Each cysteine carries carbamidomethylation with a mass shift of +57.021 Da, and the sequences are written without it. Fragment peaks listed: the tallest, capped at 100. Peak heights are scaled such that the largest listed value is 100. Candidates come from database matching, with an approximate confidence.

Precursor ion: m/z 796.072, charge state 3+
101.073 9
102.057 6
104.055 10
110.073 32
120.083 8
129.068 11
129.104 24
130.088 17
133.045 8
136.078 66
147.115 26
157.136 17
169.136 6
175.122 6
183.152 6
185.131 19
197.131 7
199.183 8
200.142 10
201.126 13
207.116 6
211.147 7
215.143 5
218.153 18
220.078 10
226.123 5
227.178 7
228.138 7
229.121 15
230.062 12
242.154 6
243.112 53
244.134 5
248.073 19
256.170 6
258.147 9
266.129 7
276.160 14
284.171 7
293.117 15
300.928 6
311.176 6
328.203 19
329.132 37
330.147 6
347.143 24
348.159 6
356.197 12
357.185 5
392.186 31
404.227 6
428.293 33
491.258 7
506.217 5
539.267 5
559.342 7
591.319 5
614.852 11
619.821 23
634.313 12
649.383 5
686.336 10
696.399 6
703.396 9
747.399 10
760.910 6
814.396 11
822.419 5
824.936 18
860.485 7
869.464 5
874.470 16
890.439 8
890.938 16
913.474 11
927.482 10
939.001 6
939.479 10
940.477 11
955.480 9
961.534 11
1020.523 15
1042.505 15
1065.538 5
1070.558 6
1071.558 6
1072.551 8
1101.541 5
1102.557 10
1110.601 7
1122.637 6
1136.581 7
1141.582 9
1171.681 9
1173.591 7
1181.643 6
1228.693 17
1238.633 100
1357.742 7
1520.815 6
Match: CSVYEVGAYEGPITLIKDDEK
Assignment confidence: 90%
PTMs: only the fixed ones; Molecular formula: C105H164N24O37S; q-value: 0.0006; Protein match: Manganese transport regulator (RAK27_06355, A0AAW9K1T2)
Fragment assignments: 102.057 [imm(E)]; 129.104 [y1-H2O]; 130.088 [y1-NH3]; 133.045 [a1]; 136.078 [imm(Y)]; 147.115 [y1]; 220.078 [a2]; 228.138 [internal-VGA]; 230.062 [b2-H2O]; 248.073 [b2]; 258.147 [y2-H2O]; 276.160 [y2]; 329.132 [b3-H2O]; 347.143 [b3]; 357.185 [internal-EVGA]; 491.258 [internal-VYEV]; 506.217 [y4]; 614.852 [y11^2+]; 634.313 [y5]; 747.399 [y6]; 760.910 [y13^2+]; 824.936 [y15^2+]; 860.485 [y7]; 874.470 [y16^2+]; 939.001 [y17^2+]; 961.534 [y8]; 1020.523 [y18^2+]; 1171.681 [y10]; 1228.693 [y11]; 1357.742 [y12]; 1520.815 [y13]
Probable co-eluting peptide: IDYIVHQMAMAGLDQHMPLAK [z=3] - 218.153 [y2]; 229.121 [b2]; 392.186 [b3]; 428.293 [y4]; 696.399 [y6]; 869.464 [b7]; 939.479 [y8]

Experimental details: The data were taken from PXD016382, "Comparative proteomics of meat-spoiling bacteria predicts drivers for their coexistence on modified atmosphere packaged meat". Sample conditions: material: bacterial cells; medium: meat simulation medium; time: exponential growth phase. Proteins were cut into peptides with trypsin. Recorded with HCD fragmentation (instrument: Q Exactive HF-X).